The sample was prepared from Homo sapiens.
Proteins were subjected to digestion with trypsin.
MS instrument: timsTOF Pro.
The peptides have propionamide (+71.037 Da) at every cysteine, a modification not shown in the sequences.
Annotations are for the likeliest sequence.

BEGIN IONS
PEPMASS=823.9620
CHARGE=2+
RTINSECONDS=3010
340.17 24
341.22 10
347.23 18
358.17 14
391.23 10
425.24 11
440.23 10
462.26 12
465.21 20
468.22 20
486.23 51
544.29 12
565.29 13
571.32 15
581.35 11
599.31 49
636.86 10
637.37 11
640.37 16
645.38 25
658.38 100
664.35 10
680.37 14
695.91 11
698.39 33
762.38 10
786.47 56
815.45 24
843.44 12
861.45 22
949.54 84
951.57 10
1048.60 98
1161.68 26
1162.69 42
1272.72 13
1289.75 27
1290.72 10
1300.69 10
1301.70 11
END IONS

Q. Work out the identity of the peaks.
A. 340.17 = b5-H2O, 341.22 = internal VQI, 347.23 = y3, 358.17 = b5, 391.23 = internal VYK, 462.26 = y4, 468.22 = b6-H2O, 486.23 = b6, 544.29 = y5-NH3, 571.32 = a7, 581.35 = y10(2+), 599.31 = b7, 636.86 = y11-NH3(2+), 640.37 = y6-H2O, 645.38 = y11(2+), 658.38 = y6, 680.37 = b8-H2O, 698.39 = b8, 786.47 = y7, 815.45 = p-NH3(2+), 843.44 = b9-H2O, 861.45 = b9, 949.54 = y8, 1048.60 = y9, 1161.68 = y10, 1272.72 = y11-NH3, 1289.75 = y11, 1300.69 = b13, 1301.70 = b13 M+1

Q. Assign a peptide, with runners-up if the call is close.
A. {"GGGSVQIVYKPVDLSK": "99%"}

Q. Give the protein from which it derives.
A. Microtubule-associated protein tau (MAPT, P10636), residues 619 to 634.

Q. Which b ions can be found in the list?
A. b5, b6, b7, b8, b9 and b13.

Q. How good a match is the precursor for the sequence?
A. That is an error of +3.4 ppm, since the calculated m/z is 823.9592.